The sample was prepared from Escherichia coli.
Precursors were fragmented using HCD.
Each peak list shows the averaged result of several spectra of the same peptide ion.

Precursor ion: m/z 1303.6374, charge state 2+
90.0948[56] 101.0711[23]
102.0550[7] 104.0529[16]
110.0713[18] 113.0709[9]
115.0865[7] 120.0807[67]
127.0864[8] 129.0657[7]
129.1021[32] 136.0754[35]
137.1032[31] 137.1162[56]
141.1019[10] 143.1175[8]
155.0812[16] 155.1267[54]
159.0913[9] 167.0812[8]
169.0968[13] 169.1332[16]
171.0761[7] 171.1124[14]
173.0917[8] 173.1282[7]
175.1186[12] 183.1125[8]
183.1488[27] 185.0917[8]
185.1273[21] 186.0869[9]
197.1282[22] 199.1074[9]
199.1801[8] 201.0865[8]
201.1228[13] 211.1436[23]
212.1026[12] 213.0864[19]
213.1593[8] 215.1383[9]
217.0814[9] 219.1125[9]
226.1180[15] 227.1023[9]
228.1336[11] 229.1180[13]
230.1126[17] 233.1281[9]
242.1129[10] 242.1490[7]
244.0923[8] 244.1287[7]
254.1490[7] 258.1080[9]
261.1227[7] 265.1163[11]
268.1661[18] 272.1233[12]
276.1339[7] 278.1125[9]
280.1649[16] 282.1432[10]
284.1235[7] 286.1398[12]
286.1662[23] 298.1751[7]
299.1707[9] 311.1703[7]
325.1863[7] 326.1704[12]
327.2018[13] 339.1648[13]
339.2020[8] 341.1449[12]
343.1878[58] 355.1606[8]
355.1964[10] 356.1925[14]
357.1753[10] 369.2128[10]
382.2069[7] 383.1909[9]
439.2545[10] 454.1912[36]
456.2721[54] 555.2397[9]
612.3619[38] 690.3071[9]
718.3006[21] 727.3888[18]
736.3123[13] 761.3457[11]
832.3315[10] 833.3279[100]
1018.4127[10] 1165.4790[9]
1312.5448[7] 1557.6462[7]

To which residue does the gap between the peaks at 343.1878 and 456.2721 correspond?
The spacing of 113.0843 matches leucine or isoleucine (L/I), whose residue mass is 113.0841.

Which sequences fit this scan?
DR[+10.0083]GDTYNGQFFTSGPLIDGVLGMK[+8.0142]
Posterior probability: 99%

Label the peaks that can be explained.
Q immonium at 101.0711, M immonium at 104.0529, F immonium at 120.0807, Y immonium at 136.0754, y1-H2O+ at 137.1162, y1+ at 155.1267, int SGP at 242.1129, a2+ at 254.1490, b2-NH3+ at 265.1163, int GPL at 268.1661, int DGV at 272.1233, b2+ at 282.1432, int IDG at 286.1398, y2+ at 286.1662, a3+ at 311.1703, int GVLG at 327.2018, b3+ at 339.1648, y3+ at 343.1878, int SGPL at 355.1964, int PLID at 439.2545, b4+ at 454.1912, y4+ at 456.2721, b5+ at 555.2397, y6+ at 612.3619, a6+ at 690.3071, b6+ at 718.3006, y7+ at 727.3888

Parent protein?
Colicin I receptor (cirA, P17315), residues 179 to 202.

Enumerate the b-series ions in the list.
b2, b3, b4, b5 and b6.

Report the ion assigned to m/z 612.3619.
m/z 612.3619, ion y6+, the last 6 residues (GVLGMK), charge 1+.

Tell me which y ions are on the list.
y1, y2, y3, y4, y6 and y7.